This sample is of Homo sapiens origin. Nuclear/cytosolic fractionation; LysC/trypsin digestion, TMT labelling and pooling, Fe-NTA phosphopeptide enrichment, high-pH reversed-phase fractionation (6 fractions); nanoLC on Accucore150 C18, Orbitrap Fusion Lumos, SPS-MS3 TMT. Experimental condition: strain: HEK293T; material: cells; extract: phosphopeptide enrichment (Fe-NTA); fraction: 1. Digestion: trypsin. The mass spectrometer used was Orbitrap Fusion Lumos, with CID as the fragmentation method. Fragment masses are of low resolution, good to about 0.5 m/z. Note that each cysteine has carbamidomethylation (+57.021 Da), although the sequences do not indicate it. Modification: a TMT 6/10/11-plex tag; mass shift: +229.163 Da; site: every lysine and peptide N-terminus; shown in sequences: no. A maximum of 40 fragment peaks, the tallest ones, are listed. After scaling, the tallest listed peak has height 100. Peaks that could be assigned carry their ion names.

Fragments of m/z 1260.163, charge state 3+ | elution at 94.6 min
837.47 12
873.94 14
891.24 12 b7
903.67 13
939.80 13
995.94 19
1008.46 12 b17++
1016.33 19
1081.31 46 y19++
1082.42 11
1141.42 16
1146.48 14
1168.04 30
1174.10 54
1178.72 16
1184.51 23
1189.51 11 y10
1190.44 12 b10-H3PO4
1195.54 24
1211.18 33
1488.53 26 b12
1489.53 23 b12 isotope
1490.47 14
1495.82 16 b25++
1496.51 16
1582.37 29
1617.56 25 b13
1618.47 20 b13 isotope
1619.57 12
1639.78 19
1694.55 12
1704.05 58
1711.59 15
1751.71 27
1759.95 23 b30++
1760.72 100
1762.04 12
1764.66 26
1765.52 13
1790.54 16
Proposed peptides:
1. MESEGGADDS(+79.97)AEEGDLLDDDDNEDRGDDQLEL (prob. 35%)
2. MES(+79.97)EGGADDSAEEGDLLDDDDNEDRGDDQLEL (prob. 25%)
The fragments leave the site open.